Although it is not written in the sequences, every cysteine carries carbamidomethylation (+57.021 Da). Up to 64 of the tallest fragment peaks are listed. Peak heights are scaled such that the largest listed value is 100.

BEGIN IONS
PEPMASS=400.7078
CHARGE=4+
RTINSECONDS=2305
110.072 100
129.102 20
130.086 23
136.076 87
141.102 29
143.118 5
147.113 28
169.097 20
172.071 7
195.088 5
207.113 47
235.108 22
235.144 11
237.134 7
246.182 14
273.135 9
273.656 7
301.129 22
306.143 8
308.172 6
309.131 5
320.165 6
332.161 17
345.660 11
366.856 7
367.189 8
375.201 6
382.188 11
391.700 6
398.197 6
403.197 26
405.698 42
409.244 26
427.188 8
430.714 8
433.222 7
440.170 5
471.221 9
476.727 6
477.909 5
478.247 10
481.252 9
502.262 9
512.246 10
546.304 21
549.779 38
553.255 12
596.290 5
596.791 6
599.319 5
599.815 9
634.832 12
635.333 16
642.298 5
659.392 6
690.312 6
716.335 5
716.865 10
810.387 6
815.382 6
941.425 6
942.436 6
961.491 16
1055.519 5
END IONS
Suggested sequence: PAYAVHGNMLHYVK (99%)
Mass error: -0.4 ppm
Matched intensity: 85%
From protein: Coatomer subunit alpha (COPA, P53621)
Neutral mass: 1598.802 Da
Annotation: immonium H 110.07, y1-H2O 129.10, y1-NH3 130.09, immonium Y 136.08, a2 141.10, y1 147.11, b2 169.10, internal GN 172.07, internal HG 195.09, internal AY-CO 207.11, internal AY 235.11, internal VH 237.13, y2 246.18, internal HY-CO 273.14, y4²⁺ 273.66, internal HY 301.13, internal AYA 306.14, internal AVH 308.17, internal HGN 309.13, b6²⁺ 320.17, b3 332.16, y9³⁺ 366.86, y9³⁺ M+1 367.19, a4 375.20, internal MLH 382.19, b4 403.20, b8²⁺ 405.70, y3 409.24, internal HGNM 440.17, b9²⁺ 471.22, y12³⁺ 477.91, y8²⁺ 481.25, b5 502.26, y4 546.30, y9²⁺ 549.78, b11²⁺ 596.29, b11²⁺ M+1 596.79, y10²⁺ 599.32, y11²⁺ 634.83, y11²⁺ M+1 635.33, y5 659.39, b8 810.39, b9 941.43, b9 M+1 942.44, y8 961.49

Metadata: Sample organism: Homo sapiens. Protease: trypsin. Fragmentation method: HCD.